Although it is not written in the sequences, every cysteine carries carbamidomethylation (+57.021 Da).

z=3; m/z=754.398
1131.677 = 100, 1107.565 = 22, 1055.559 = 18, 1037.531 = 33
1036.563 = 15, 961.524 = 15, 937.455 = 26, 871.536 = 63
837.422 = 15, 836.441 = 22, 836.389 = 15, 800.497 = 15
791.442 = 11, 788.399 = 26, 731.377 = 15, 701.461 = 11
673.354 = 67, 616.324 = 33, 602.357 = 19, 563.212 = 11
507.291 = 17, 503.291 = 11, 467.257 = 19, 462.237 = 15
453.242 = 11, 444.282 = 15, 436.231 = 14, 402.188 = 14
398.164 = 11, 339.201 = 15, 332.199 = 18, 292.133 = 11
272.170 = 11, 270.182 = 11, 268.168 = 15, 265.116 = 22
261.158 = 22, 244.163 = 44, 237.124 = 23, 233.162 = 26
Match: YTPIQQGPLGVAVTYGGDSIPK 90%
PTMs: none
Intensity explained: 41%
Precursor neutral mass: 2260.172 Da
Peak labels: y2+ (244.163); y4+ (444.282); y6+ (616.324); y7+ (673.354); y9+ (937.455); y11+ (1107.565); b2+ (265.116); b6+ (731.377); b7+ (788.399); b10+ (1055.559); b10-H2O+ (1037.531); a2+ (237.124); internal LGV (270.182); internal PIQ (339.201)

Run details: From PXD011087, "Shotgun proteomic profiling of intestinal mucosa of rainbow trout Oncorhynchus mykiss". Sample: Oncorhynchus mykiss. Recorded for this sample: material: posterior intestinal mucosa; treatment: Yersinia ruckeri biotype 1 (CSF007-82) bath exposure; time: 3 days post exposure; extract: FASP tryptic digest. Enzyme: trypsin. Tandem mass spectra were obtained on TripleTOF 5600.